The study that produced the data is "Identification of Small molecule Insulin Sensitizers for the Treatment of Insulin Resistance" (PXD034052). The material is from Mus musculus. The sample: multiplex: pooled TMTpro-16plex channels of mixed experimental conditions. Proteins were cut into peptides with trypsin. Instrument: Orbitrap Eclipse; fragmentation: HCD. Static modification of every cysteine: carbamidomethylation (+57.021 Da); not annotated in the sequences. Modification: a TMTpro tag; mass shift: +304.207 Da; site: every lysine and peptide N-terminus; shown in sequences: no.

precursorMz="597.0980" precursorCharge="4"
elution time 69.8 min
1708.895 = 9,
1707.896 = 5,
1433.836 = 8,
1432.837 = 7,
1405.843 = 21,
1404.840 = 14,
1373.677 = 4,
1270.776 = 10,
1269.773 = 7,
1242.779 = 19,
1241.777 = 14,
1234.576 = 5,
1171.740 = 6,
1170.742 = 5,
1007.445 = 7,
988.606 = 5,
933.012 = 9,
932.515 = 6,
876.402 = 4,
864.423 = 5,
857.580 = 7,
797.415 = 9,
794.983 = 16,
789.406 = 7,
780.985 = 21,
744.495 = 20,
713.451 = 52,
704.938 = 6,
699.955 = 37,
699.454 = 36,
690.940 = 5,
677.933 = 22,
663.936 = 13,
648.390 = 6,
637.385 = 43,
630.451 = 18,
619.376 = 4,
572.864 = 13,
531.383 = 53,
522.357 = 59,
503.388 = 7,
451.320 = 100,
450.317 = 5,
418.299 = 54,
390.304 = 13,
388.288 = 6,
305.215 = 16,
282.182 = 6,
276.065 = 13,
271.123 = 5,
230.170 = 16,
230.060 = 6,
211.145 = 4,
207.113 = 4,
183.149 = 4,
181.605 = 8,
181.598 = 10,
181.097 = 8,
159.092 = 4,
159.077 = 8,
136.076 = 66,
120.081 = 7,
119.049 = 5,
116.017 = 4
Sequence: LIVNLMRPLAYCDAK
Confidence in the match: 0.99
PTMs: only the fixed ones
Chemical formula: C95[13C]14H183N23[15N]4O27S2
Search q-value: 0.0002
Stretches of unproven order: M6-R7
Peak assignments: 451.320 (y1) | 522.357 (y2) | 637.385 (y3) | 797.415 (y4) | 418.299 (b1) | 531.383 (b2) | 630.451 (b3) | 744.495 (b4) | 857.580 (b5) | 572.864 (b7^2+) | 1241.777 (b8) | 677.933 (b9^2+) | 713.451 (b10^2+) | 794.983 (b11^2+) | 932.515 (b13^2+) | 619.376 (y3-H2O) | 704.938 (b10-NH3^2+) | 390.304 (a1) | 503.388 (a2) | 183.149 (PL-CO internal) | 211.145 (PL internal) | 276.065 (CD internal) | 282.182 (PLA internal) | 136.076 (immonium Y) | 305.215 (intact tag) | 933.012 (b13^2+ iso1) | 1242.779 (b8 iso1)